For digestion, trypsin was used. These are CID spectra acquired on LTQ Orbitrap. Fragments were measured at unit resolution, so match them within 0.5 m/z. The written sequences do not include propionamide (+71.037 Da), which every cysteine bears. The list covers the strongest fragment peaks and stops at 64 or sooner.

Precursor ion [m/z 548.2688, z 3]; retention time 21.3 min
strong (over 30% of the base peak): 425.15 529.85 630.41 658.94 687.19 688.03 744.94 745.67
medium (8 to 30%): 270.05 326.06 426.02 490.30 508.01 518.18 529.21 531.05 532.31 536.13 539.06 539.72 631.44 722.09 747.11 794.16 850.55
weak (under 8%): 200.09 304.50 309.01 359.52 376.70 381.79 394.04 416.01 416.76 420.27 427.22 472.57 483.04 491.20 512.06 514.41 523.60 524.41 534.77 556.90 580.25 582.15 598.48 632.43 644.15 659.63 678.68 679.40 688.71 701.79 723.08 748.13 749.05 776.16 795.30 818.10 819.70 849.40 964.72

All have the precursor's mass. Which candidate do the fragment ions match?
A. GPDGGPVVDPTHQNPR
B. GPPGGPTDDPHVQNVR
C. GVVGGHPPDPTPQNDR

Choose A, GPDGGPVVDPTHQNPR. Compare the matched b and y ions: 17 for A, 10 for B and 3 for C.

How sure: 99%
Explained peaks:
* 514.41 = y_4+
* 849.40 = y_7+
* 425.15 = y_7++
* 532.31 = y_9++
* 630.41 = y_11++
* 658.94 = y_12++
* 687.19 = y_13++
* 744.94 = y_14++
* 270.05 = b_3+
* 580.25 = b_7+
* 679.40 = b_8+